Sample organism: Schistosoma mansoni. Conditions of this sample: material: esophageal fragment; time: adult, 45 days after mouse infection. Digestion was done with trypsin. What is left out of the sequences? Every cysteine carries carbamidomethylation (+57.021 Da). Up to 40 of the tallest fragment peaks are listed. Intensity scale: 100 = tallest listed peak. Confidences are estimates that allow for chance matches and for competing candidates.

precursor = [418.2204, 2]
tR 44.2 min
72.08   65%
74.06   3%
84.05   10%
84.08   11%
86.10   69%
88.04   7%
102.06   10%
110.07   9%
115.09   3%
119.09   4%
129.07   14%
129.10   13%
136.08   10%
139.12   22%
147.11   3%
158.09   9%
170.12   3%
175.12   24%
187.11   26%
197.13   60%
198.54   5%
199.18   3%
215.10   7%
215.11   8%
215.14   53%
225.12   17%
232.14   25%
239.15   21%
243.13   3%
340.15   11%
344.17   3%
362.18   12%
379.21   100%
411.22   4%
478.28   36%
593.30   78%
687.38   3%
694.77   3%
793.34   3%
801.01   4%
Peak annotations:
- y1, 175.12
- y2, 232.14
- y3, 379.21
- y4, 478.28
- y5, 593.30
- b2, 243.13
- y1-NH3, 158.09
- y2-NH3, 215.11
- y3-NH3, 362.18
- b2-H2O, 225.12
- b3-H2O, 340.15
- a1, 102.06
- a2, 215.14
- internal DV-CO, 187.11
- internal DV, 215.10
- imm V, 72.08
- imm E-H2O, 84.05
- imm L/I, 86.10
- imm D, 88.04
First choice: EIDVFGR
Reliability: confident, 99%
Close rivals: none in contention
Formula: C37H58N10O12
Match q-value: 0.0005
Stretches of unproven order: E1-I2